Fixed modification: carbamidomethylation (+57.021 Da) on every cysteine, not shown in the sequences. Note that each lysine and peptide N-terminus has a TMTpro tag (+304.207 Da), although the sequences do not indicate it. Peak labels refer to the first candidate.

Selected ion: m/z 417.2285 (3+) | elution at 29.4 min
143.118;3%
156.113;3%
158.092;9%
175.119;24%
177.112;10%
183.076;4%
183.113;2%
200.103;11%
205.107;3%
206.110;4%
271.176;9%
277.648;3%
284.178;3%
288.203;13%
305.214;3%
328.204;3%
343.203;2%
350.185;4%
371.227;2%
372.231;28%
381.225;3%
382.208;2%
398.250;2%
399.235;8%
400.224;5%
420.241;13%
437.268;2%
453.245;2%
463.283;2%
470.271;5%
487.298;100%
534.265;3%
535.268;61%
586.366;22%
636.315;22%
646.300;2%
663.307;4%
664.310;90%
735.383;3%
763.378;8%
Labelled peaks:
175.12,y1 +R
288.20,y2 +L
487.30,y4 +AQ
586.37,y5 +V
420.24,b1 +D
535.27,b2 +D
664.31,b3 +E
763.38,b4 +V
158.09,y1-NH3
271.18,y2-NH3
398.25,y3-H2O
399.24,y3-NH3
470.27,y4-NH3
646.30,b3-H2O
636.32,a3
735.38,a4
200.10,int AQ
305.21,intact tag
Best candidate: DDEVAQLR
Certainty: firm, 99%
Next best: none
PTMs: only the fixed ones | Calculated mass: 1248.6635 Da | Error: +0.2 ppm | Intensity explained: 81% | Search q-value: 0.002 | Organism: Mus musculus | Precursor neutral mass: 1248.664 Da | Stretches of unproven order: A5-Q6

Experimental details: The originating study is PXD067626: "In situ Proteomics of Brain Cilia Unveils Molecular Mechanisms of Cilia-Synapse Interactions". Biological source: Mus musculus. Sample conditions: extract: streptavidin-enriched biotinylated proteins; fraction: fraction 1. The protease here was trypsin. The fragmentation method was HCD.